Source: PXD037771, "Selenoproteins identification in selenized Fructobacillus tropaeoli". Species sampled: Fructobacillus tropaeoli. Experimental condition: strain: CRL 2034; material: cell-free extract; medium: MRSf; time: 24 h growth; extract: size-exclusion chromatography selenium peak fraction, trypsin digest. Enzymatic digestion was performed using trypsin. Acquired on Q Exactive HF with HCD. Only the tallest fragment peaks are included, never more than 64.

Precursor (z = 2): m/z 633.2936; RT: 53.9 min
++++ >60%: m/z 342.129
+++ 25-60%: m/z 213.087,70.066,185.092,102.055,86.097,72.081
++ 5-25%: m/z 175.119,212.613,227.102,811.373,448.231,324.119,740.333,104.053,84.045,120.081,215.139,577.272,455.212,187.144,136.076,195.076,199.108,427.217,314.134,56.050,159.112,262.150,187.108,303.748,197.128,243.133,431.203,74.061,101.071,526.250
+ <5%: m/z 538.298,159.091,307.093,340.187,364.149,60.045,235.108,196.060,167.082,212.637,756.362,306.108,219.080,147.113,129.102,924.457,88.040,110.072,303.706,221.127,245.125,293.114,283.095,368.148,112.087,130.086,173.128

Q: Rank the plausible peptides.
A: DPEIAYEWSR, 99%

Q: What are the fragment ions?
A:
| m/z | ion |
|---|---|
| 175.119 | y1 |
| 262.150 | y2 |
| 448.231 | y3 |
| 577.272 | y4 |
| 740.333 | y5 |
| 811.373 | y6 |
| 924.457 | y7 |
| 213.087 | b2 |
| 342.129 | b3 |
| 455.212 | b4 |
| 526.250 | b5 |
| 245.125 | y2-NH3 |
| 431.203 | y3-NH3 |
| 195.076 | b2-H2O |
| 324.119 | b3-H2O |
| 88.040 | a1 |
| 185.092 | a2 |
| 314.134 | a3 |
| 427.217 | a4 |
| 199.108 | internal-PE-CO |
| 215.139 | internal-EI-CO |
| 227.102 | internal-PE |
| 235.108 | internal-AY |
| 243.133 | internal-EI |
| 293.114 | internal-YE |
| 340.187 | internal-PEI |
| 364.149 | internal-AYE |
| 60.045 | imm(S) |
| 70.066 | imm(P) |
| 84.045 | imm(E-H2O) |
| 86.097 | imm(L/I) |
| 102.055 | imm(E) |
| 112.087 | imm(R-NH3) |
| 136.076 | imm(Y) |
| 159.091 | imm(W) |

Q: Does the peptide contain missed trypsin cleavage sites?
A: No missed sites.